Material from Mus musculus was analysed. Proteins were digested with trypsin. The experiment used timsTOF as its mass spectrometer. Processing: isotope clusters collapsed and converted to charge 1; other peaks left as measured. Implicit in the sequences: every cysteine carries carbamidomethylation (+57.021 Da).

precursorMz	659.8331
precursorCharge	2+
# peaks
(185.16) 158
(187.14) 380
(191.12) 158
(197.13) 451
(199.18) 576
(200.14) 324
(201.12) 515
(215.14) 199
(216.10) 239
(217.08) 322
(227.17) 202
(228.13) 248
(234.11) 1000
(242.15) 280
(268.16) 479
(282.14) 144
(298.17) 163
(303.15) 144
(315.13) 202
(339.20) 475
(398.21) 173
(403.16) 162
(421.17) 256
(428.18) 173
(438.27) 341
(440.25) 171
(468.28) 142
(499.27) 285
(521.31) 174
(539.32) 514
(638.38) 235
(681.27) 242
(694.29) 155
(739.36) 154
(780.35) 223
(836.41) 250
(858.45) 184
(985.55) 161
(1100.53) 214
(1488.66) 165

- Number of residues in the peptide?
  13 amino acid residues.

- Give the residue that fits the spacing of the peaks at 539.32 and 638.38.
  The match is valine (V): gap 99.06, residue mass 99.07.

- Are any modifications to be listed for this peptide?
  No modifications to list.

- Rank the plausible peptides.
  {"VTPVAAVQDGFTN": 0.99}

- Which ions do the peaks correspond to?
  234.11 y2, 681.27 y6, 780.35 y7, 201.12 b2, 298.17 b3, 468.28 b5, 539.32 b6, 638.38 b7, 216.10 y2-H2O, 217.08 y2-NH3, 421.17 y4-NH3, 1100.53 y11-H2O, 521.31 b6-H2O, 242.15 internal-VAA, 268.16 internal-PVA, 339.20 internal-PVAA, 438.27 internal-PVAAV